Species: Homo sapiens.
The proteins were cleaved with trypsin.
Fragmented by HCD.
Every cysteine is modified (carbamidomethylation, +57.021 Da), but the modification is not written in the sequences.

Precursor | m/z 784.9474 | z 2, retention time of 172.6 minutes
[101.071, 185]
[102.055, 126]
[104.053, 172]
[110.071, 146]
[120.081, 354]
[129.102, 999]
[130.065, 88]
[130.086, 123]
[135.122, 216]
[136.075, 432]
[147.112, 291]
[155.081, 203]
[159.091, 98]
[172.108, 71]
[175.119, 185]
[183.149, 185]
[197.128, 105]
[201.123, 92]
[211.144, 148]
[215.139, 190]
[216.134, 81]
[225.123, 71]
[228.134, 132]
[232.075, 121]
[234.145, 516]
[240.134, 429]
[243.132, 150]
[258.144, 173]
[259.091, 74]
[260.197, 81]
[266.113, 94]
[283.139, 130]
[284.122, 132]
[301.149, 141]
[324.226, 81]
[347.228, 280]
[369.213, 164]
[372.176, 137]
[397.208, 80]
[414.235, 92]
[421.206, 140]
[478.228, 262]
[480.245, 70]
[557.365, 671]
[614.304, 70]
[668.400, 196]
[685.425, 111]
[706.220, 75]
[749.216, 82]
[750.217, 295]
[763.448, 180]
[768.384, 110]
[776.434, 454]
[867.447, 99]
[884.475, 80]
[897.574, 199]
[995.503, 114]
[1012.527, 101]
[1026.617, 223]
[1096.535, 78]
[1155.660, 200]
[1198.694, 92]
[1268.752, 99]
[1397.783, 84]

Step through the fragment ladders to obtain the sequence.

Precursor record: m/z 784.9474 | charge 2+ | neutral mass 1567.880 Da.

Starting from water plus a proton (19.018), the y series reads from the C-terminus:
y1 147.112: +128.094 = K
y2 234.145: +87.033 = S
y3 347.228: +113.083 = L/I
y5 557.365: +210.137 = a gap, perhaps L/I + P
y6 685.425: +128.060 = Q
y8 897.574: +212.149 = a gap, perhaps L/I + V
y9 1026.617: +129.043 = E
y10 1155.660: +129.043 = E
y11 1268.752: +113.092 = L/I
y12 1397.783: +129.031 = E
What remains between the final y ion and the whole peptide (MH+)? 171.10 = K with the terminal +43.01

b series from the N-terminal end, starting value H+ (1.007):
b1 172.108: +171.101 = K with the terminal +43.01
b2 301.149: +129.041 = E
b3 414.235: +113.086 = L/I
b ion 884.475: +470.240 = an unassigned stretch
b ion 1012.527: +128.052 = Q

Together the steps give (carb)-KELEE<gap 212.149>Q<gap 210.137>LSK, with each open stretch written as its mass. Leu and Ile weigh the same, so both are written L.

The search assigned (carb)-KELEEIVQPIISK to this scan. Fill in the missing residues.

IV accounts for the 212.149 gap (calc. 212.152).
PI accounts for the 210.137 gap (calc. 210.137).
The peptide's calculated mass is 1567.882 Da.

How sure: 0.99
Labelled peaks:
- 101.071: imm(Q)
- 102.055: imm(E)
- 129.102: y(1)-18
- 130.086: y(1)-17
- 147.112: y(1)
- 172.108: b(1)
- 183.149: internal PI-28
- 201.123: internal IS
- 211.144: internal PI
- 215.139: internal EL-28
- 216.134: y(2)-18
- 225.123: internal EL-18
- 228.134: internal VQ
- 234.145: y(2)
- 243.132: internal EL
- 259.091: internal EE
- 283.139: b(2)-18
- 284.122: b(2)-17
- 301.149: b(2)
- 324.226: internal PII
- 347.228: y(3)
- 372.176: internal ELE
- 397.208: b(3)-17
- 414.235: b(3)
- 557.365: y(5)
- 668.400: y(6)-17
- 685.425: y(6)
- 776.434: parent-17^2+
- 867.447: b(7)-17
- 884.475: b(7)
- 897.574: y(8)
- 995.503: b(8)-17
- 1012.527: b(8)
- 1026.617: y(9)
- 1155.660: y(10)
- 1268.752: y(11)
- 1397.783: y(12)